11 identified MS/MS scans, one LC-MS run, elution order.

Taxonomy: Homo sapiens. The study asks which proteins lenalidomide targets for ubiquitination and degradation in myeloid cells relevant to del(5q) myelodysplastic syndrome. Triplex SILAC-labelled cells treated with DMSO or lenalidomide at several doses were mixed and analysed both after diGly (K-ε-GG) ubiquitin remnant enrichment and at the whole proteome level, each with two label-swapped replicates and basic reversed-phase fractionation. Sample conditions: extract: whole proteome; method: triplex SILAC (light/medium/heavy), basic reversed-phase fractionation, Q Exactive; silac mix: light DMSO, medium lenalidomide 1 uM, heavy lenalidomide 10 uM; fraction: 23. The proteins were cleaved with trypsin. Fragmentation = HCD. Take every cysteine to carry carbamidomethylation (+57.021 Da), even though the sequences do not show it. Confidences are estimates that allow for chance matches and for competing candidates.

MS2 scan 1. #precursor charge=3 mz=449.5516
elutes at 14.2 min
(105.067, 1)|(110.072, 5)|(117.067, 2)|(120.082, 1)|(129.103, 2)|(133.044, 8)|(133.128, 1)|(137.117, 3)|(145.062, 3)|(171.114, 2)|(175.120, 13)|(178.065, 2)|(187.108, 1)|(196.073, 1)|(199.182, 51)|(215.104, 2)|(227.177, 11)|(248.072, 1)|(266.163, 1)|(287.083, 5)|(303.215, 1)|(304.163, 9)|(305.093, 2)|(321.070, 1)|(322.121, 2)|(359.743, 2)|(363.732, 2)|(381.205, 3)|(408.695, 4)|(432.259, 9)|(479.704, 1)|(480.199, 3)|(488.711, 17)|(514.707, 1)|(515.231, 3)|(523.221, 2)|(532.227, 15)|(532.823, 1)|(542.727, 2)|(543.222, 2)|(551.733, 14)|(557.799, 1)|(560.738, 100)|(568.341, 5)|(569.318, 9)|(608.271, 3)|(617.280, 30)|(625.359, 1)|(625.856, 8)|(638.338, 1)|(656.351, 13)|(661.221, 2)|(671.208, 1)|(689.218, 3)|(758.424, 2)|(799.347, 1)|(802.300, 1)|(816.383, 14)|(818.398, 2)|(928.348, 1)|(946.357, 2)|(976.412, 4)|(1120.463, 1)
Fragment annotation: 175.120 is y1; 304.163 is y2; 432.259 is y3; 569.318 is y4; 656.351 is y5; 816.383 is y6; 408.695 is y6^2; 976.412 is y7; 488.711 is y7^2; 532.227 is y8^2; 1120.463 is y9; 560.738 is y9^2; 617.280 is y10^2; 227.177 is b2; 638.338 is y5-18; 479.704 is y7-18^2; 480.199 is y7-17^2; 523.221 is y8-18^2; 551.733 is y9-18^2; 608.271 is y10-18^2; 199.182 is a2; 117.067 is internal GS-28; 145.062 is internal GS; 171.114 is internal LG; 248.072 is internal SC; 266.163 is internal HK; 287.083 is internal GSC-18; 305.093 is internal GSC; 321.070 is internal CC; 110.072 is imm H; 133.044 is imm C(cam)
Plausible peptides:
1) LLGSCCSHKER 99%
Modified residues: only the fixed ones; Monoisotopic mass: 1345.6231 Da; Intensity explained: 85%; Species: Homo sapiens; Precursor neutral mass: 1345.633 Da

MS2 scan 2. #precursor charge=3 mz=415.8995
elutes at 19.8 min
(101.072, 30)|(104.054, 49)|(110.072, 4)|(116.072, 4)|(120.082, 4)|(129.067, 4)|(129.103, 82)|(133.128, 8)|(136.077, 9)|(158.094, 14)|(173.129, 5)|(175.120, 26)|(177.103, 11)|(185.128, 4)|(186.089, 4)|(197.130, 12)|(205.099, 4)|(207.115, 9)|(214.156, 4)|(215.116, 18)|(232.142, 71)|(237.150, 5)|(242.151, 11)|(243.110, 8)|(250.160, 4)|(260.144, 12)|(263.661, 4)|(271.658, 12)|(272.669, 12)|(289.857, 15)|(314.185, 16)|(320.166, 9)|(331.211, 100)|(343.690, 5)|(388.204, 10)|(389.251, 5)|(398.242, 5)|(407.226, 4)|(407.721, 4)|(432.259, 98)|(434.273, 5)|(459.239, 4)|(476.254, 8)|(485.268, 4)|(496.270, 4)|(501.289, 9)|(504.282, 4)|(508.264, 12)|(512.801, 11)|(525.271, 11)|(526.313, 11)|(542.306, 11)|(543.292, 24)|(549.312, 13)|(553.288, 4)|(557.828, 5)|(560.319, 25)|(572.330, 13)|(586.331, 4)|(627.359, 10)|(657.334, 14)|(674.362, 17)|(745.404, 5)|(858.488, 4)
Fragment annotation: 175.120 is y1; 232.142 is y2; 331.211 is y3; 432.259 is y4; 560.319 is y5; 674.362 is y6; 745.404 is y7; 858.488 is y8; 557.828 is y10^2; 260.144 is b2; 388.204 is b3; 501.289 is b4; 572.330 is b5; 343.690 is b6^2; 407.721 is b7^2; 158.094 is y1-17; 215.116 is y2-17; 314.185 is y3-17; 542.306 is y5-18; 543.292 is y5-17; 271.658 is y5-18^2; 657.334 is y6-17; 549.312 is y10-17^2; 185.128 is internal LA; 186.089 is internal AN; 214.156 is internal QL-28; 242.151 is internal QL; 243.110 is internal NQ; 101.072 is imm Q; 104.054 is imm M
Plausible peptides:
1) MKQLANQTVGR 99%
Modified residues: none; Monoisotopic mass: 1244.6659 Da; Intensity explained: 67%; Species: Homo sapiens; Precursor neutral mass: 1244.677 Da

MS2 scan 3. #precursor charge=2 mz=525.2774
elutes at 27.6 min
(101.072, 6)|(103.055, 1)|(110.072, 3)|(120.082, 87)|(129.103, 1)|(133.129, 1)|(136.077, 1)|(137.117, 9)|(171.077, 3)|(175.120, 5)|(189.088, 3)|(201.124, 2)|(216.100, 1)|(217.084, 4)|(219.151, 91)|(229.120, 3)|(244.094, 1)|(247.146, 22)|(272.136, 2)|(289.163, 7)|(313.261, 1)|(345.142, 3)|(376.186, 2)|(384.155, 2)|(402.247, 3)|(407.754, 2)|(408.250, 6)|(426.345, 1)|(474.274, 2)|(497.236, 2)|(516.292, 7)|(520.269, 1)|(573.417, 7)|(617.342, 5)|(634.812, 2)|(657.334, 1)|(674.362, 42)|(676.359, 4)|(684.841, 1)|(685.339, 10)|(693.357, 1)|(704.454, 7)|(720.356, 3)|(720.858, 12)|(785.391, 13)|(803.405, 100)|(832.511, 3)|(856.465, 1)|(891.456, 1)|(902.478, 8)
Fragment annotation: 175.120 is y1; 289.163 is y2; 402.247 is y3; 516.292 is y4; 617.342 is y5; 674.362 is y6; 803.405 is y7; 902.478 is y8; 247.146 is b2; 376.186 is b3; 272.136 is y2-17; 657.334 is y6-17; 785.391 is y7-18; 219.151 is a2; 201.124 is internal VE-28; 216.100 is internal TN; 229.120 is internal VE; 120.082 is imm F
Plausible peptides:
1) FVEGTNINR 99%
Modified residues: none; Monoisotopic mass: 1048.5302 Da; Intensity explained: 79%; Species: Homo sapiens; Precursor neutral mass: 1048.540 Da

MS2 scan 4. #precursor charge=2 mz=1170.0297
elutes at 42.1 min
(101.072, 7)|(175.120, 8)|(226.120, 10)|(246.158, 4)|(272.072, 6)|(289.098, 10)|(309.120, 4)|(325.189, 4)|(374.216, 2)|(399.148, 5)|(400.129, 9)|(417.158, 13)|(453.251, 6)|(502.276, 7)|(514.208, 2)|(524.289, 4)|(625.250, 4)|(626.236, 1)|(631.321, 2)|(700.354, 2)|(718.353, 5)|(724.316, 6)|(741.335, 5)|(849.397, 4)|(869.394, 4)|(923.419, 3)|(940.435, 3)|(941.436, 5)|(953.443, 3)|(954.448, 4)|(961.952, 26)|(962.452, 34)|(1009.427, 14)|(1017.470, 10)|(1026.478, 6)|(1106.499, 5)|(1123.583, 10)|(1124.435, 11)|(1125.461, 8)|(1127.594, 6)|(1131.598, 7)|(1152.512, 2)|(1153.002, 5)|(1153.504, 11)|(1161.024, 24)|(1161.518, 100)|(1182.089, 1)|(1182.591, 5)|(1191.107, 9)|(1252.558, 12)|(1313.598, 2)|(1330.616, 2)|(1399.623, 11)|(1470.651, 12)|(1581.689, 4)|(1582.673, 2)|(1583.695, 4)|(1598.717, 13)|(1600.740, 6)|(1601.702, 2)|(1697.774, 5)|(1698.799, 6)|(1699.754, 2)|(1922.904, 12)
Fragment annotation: 175.120 is y1; 246.158 is y2; 374.216 is y3; 502.276 is y4; 631.321 is y5; 718.353 is y6; 849.397 is y7; 1009.427 is y8; 1124.435 is y9; 1252.558 is y10; 1399.623 is y11; 1470.651 is y12; 1598.717 is y13; 1697.774 is y14; 1922.904 is y16; 961.952 is y16^2; 289.098 is b2; 417.158 is b3; 514.208 is b4; 741.335 is b6; 869.394 is b7; 940.435 is b8; 1330.616 is b11; 700.354 is y6-18; 1581.689 is y13-17; 953.443 is y16-17^2; 1017.470 is y17-17^2; 272.072 is b2-17; 399.148 is b3-18; 400.129 is b3-17; 625.250 is b5-17; 724.316 is b6-17; 923.419 is b8-17; 1313.598 is b11-17; 101.072 is a1; 1161.024 is p-18^2; 1161.518 is p-17^2; 226.120 is internal QP; 325.189 is internal PQV; 453.251 is internal QPQV; 524.289 is internal PQVQA; 962.452 is y16^2 iso1
Plausible peptides:
1) QCQPQVQAFKDCMSEQQAR 99%
Modified residues: only the fixed ones; Monoisotopic mass: 2338.0253 Da; Intensity explained: 80%; Species: Homo sapiens; Precursor neutral mass: 2338.045 Da

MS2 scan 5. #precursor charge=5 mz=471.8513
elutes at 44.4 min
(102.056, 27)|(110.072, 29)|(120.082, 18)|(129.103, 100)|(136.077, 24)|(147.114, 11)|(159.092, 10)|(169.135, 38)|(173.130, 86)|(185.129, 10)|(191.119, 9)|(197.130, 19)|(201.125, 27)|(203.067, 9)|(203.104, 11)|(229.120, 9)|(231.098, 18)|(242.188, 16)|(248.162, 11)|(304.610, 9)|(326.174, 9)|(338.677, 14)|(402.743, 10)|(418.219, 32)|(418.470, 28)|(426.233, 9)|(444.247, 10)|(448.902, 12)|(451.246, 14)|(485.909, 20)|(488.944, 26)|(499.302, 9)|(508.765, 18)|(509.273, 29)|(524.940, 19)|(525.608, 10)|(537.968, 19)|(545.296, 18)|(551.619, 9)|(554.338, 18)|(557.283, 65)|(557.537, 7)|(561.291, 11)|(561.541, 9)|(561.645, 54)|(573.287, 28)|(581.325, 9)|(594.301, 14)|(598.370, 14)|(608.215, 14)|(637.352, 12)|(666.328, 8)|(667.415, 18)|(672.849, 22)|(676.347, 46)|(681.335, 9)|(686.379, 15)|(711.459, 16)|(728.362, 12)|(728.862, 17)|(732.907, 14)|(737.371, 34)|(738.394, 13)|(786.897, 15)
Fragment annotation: 147.114 is y1; 248.162 is y2; 509.273 is y4; 451.246 is y7^2; 508.765 is y8^2; 573.287 is y9^2; 672.849 is y11^2; 448.902 is y11^3; 737.371 is y12^2; 786.897 is y13^2; 524.940 is y13^3; 242.188 is b2; 686.379 is b6; 129.103 is y1-18; 728.362 is y12-18^2; 728.862 is y12-17^2; 169.135 is b3-18^2; 326.174 is internal EPV; 444.247 is internal KLSD; 102.056 is imm E; 120.082 is imm F; 136.077 is imm Y
Plausible peptides:
1) IKLSDEPVEAKEDYTKFNTK 99%
Modified residues: none; Monoisotopic mass: 2354.2006 Da; Intensity explained: 38%; Species: Homo sapiens; Precursor neutral mass: 2354.220 Da

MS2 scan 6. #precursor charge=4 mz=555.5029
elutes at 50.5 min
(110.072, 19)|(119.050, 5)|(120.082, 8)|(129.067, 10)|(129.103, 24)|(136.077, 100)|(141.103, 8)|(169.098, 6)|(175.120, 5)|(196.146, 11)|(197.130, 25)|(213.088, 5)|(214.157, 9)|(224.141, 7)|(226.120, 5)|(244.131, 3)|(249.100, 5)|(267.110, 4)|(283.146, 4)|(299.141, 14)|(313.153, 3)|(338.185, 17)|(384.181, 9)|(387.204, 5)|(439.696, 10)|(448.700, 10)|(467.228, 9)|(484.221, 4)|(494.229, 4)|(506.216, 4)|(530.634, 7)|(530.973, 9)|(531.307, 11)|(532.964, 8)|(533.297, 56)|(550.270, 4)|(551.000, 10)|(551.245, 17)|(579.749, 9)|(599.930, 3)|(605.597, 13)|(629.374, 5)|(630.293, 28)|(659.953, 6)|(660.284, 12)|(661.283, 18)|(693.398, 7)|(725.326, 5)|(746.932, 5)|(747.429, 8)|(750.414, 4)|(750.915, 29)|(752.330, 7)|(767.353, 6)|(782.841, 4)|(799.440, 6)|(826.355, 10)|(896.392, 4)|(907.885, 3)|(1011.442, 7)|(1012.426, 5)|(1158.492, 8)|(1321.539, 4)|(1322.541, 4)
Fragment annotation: 175.120 is y1; 338.185 is y2; 467.228 is y3; 630.293 is y4; 767.353 is y5; 384.181 is y5^2; 896.392 is y6; 448.700 is y6^2; 506.216 is y7^2; 1158.492 is y8; 579.749 is y8^2; 661.283 is y9^2; 725.326 is y10^2; 782.841 is y11^2; 826.355 is y12^2; 551.245 is y12^3; 907.885 is y13^2; 605.597 is y13^3; 659.953 is y14^3; 439.696 is y6-18^2; 224.141 is b2-18; 387.204 is b3-18; 550.270 is b4-18; 752.330 is b6-18; 214.157 is a2; 551.000 is p-18^4; 244.131 is internal DK; 249.100 is internal EH-18; 267.110 is internal EH; 494.229 is internal YSDK; 110.072 is imm H; 120.082 is imm F; 136.077 is imm Y; 660.284 is y14^3 iso1
Plausible peptides:
1) QIYYSDKYFDEHYEYR 99%
Modified residues: none; Monoisotopic mass: 2217.9643 Da; Intensity explained: 57%; Species: Homo sapiens; Precursor neutral mass: 2217.982 Da

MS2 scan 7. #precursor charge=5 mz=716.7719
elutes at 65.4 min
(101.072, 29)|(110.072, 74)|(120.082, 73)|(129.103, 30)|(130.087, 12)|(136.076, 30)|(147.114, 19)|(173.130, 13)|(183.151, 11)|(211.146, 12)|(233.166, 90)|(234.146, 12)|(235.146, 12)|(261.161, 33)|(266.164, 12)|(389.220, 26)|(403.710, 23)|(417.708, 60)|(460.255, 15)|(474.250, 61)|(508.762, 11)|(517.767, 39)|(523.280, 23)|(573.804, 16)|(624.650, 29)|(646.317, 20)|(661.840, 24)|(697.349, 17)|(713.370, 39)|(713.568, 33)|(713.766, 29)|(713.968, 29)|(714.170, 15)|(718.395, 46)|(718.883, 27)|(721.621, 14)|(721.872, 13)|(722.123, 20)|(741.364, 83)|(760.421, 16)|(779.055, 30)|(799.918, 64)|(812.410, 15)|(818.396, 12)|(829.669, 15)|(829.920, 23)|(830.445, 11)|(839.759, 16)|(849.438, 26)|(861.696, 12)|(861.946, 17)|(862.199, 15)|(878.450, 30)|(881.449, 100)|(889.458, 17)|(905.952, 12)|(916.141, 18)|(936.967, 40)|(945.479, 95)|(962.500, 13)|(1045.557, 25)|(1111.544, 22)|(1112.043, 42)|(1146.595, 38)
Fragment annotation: 147.114 is y1; 234.146 is y2; 760.421 is y6; 889.458 is y7; 1045.557 is y9; 523.280 is y9^2; 1146.595 is y10; 573.804 is y10^2; 849.438 is y22^3; 878.450 is y23^3; 916.141 is y24^3; 266.164 is b2; 697.349 is b6; 417.708 is b7^2; 474.250 is b8^2; 517.767 is b9^2; 646.317 is b11^2; 1111.544 is b19^2; 741.364 is b19^3; 779.055 is b20^3; 129.103 is y1-18; 130.087 is y1-17; 508.762 is b9-18^2; 713.370 is p-17^5; 183.151 is internal PL-28; 211.146 is internal PL; 101.072 is imm Q; 110.072 is imm H; 120.082 is imm F; 713.568 is p-17^5 iso1; 713.766 is p-17^5 iso2; 713.968 is p-17^5 iso3; 1112.043 is b19^2 iso1
Plausible peptides:
1) HKNMSVHLSPCFRDVQIGDIVTVGECRPLSK 90%
Modified residues: only the fixed ones; Monoisotopic mass: 3578.7908 Da; Intensity explained: 53%; Species: Homo sapiens; Precursor neutral mass: 3578.823 Da

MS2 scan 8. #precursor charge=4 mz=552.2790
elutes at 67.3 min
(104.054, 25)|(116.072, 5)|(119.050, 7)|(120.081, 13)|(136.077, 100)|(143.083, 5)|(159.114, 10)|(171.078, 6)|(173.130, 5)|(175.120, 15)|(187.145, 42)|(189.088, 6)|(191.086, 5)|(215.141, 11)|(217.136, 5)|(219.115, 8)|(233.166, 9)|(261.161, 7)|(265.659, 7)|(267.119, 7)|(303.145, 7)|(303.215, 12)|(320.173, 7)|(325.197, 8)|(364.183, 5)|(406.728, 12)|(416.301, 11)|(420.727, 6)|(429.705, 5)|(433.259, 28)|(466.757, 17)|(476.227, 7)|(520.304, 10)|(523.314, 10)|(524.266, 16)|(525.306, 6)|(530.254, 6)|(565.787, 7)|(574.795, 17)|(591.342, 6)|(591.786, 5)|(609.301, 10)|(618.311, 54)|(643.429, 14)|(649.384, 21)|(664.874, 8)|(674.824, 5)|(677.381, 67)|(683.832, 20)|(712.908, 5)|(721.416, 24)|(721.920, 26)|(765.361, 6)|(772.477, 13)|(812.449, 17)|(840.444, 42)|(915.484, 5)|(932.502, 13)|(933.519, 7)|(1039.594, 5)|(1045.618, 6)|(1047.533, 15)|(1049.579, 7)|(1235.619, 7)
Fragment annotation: 175.120 is y1; 303.215 is y2; 416.301 is y3; 643.429 is y5; 772.477 is y6; 932.502 is y7; 466.757 is y7^2; 1047.533 is y8; 524.266 is y8^2; 574.795 is y9^2; 1235.619 is y10; 618.311 is y10^2; 683.832 is y11^2; 765.361 is y12^2; 320.173 is b2; 433.259 is b3; 217.136 is b3^2; 265.659 is b4^2; 677.381 is b5; 840.444 is b6; 420.727 is b6^2; 915.484 is y7-17; 565.787 is y9-18^2; 609.301 is y10-18^2; 674.824 is y11-18^2; 303.145 is b2-17; 649.384 is a5; 812.449 is a6; 171.078 is internal ST-18; 189.088 is internal ST; 104.054 is imm M; 120.081 is imm F; 136.077 is imm Y
Plausible peptides:
1) YRIPFYMSTDCENLLKR 99%
Modified residues: only the fixed ones; Monoisotopic mass: 2205.0711 Da; Intensity explained: 68%; Species: Homo sapiens; Precursor neutral mass: 2205.087 Da

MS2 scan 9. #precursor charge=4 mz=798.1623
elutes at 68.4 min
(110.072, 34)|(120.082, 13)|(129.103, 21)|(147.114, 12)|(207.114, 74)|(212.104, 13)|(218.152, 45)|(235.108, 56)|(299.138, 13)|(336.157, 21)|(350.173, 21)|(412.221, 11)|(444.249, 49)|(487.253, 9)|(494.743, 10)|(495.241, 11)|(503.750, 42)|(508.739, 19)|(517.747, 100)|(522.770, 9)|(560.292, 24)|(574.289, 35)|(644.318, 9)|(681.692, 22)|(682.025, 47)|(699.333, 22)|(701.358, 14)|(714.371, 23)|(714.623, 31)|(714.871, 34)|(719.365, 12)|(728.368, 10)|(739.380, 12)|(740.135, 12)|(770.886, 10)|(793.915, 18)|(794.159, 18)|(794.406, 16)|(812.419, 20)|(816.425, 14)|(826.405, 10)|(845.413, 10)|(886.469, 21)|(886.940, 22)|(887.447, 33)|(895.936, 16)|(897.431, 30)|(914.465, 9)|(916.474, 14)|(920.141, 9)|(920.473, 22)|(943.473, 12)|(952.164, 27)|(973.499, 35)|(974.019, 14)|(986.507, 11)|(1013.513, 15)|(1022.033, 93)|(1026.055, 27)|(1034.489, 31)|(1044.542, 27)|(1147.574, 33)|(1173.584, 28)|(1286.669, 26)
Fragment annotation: 147.114 is y1; 218.152 is y2; 444.249 is y4; 701.358 is y6; 886.469 is y8; 973.499 is y9; 487.253 is y9^2; 1044.542 is y10; 522.770 is y10^2; 1173.584 is y11; 1286.669 is y12; 816.425 is y15^2; 916.474 is y17^2; 1022.033 is y19^2; 681.692 is y19^3; 952.164 is y26^3; 714.371 is y26^4; 235.108 is b2; 336.157 is b3; 897.431 is b8; 1034.489 is b9; 517.747 is b9^2; 1147.574 is b10; 574.289 is b10^2; 845.413 is b15^2; 895.936 is b16^2; 129.103 is y1-18; 812.419 is y7-17; 1013.513 is y19-17^2; 508.739 is b9-18^2; 770.886 is b14-18^2; 886.940 is b16-18^2; 943.473 is b17-18^2; 207.114 is a2; 793.915 is p-17^4; 212.104 is internal PN; 299.138 is internal PNS; 412.221 is internal IPNS; 699.333 is internal PHQQAH; 110.072 is imm H; 120.082 is imm F; 682.025 is y19^3 iso1; 714.623 is y26^4 iso1; 714.871 is y26^4 iso2; 794.159 is p-17^4 iso1; 794.406 is p-17^4 iso2; 887.447 is b16-18^2 iso1
Plausible peptides:
1) SFTPHQQAHIPNSIMTILEASGKQEPEAK 99%
Modified residues: none; Monoisotopic mass: 3188.5924 Da; Intensity explained: 83%; Species: Homo sapiens; Precursor neutral mass: 3188.620 Da

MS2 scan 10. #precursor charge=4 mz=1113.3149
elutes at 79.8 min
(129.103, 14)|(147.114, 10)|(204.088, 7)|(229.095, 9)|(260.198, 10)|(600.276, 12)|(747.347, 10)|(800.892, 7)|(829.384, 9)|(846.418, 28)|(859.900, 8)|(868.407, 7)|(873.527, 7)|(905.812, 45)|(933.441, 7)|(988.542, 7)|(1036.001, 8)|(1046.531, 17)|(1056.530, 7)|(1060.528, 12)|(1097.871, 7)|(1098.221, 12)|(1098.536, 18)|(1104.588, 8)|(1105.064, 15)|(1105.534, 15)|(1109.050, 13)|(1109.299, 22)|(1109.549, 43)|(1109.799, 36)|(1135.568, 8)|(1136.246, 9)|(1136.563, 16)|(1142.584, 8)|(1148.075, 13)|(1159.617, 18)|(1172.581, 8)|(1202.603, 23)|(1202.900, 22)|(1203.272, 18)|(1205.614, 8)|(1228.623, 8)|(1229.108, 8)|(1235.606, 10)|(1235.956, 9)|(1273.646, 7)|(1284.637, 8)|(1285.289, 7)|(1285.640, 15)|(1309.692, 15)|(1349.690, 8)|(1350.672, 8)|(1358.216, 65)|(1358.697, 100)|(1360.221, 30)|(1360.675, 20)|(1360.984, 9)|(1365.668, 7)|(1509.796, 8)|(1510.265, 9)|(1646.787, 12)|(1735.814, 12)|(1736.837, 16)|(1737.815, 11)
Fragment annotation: 147.114 is y1; 260.198 is y2; 873.527 is y8; 988.542 is y9; 1285.640 is y11; 800.892 is y14^2; 1036.001 is y19^2; 1148.075 is y21^2; 1309.692 is y24^2; 1358.216 is y25^2; 905.812 is y25^3; 1097.871 is y30^3; 1135.568 is y31^3; 229.095 is b2; 600.276 is b5; 747.347 is b6; 846.418 is b7; 933.441 is b8; 1046.531 is b9; 1159.617 is b10; 1273.646 is b11; 1735.814 is b15; 868.407 is b15^2; 129.103 is y1-18; 1349.690 is y25-17^2; 829.384 is b7-17; 1142.584 is b10-17; 859.900 is b15-17^2; 1109.050 is p-17^4; 1109.299 is p-17^4 iso1; 1109.549 is p-17^4 iso2; 1109.799 is p-17^4 iso3
Plausible peptides:
1) NNKNEFVSLINCSSQPPLISHGIGKDVESCHDMAALNILK 90%
Modified residues: only the fixed ones; Monoisotopic mass: 4449.1879 Da; Intensity explained: 51%; Species: Homo sapiens; Precursor neutral mass: 4449.230 Da

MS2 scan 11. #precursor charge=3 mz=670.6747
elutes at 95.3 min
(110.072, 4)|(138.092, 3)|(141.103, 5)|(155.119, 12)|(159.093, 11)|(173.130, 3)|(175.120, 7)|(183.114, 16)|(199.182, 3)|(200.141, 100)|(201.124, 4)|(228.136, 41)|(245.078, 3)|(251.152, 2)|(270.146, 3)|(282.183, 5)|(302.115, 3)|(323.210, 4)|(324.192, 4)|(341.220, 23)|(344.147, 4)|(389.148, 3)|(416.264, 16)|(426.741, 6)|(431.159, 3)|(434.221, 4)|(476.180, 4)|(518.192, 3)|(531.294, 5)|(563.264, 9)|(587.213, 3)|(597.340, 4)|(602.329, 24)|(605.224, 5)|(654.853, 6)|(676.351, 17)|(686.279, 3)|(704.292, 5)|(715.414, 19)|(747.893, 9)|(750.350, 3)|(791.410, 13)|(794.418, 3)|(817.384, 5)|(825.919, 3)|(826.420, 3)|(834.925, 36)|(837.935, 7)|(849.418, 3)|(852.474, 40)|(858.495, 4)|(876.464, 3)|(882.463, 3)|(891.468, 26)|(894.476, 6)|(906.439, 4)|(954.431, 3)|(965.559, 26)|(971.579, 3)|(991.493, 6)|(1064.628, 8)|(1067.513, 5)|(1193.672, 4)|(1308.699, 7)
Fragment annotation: 175.120 is y1; 416.264 is y3; 531.294 is y4; 602.329 is y5; 715.414 is y6; 852.474 is y7; 426.741 is y7^2; 965.559 is y8; 1064.628 is y9; 1193.672 is y10; 597.340 is y10^2; 1308.699 is y11; 654.853 is y11^2; 747.893 is y12^2; 791.410 is y13^2; 834.925 is y14^2; 891.468 is y15^2; 228.136 is b2; 341.220 is b3; 825.919 is y14-18^2; 826.420 is y14-17^2; 882.463 is y15-18^2; 323.210 is b3-18; 324.192 is b3-17; 200.141 is a2; 173.130 is internal LS-28; 183.114 is internal LS-18; 201.124 is internal LS; 245.078 is internal DE; 251.152 is internal IH; 302.115 is internal WD; 344.147 is internal DEV; 389.148 is internal SWD; 431.159 is internal WDE; 476.180 is internal SSWD; 518.192 is internal SWDE; 110.072 is imm H; 159.093 is imm W
Plausible peptides:
1) NLLSSWDEVIHIADQLR via the M+1 peak 90%
Modified residues: none; Monoisotopic mass: 2008.0378 Da; Intensity explained: 79%; Species: Homo sapiens; Precursor neutral mass: 2009.002 Da (M+1 peak)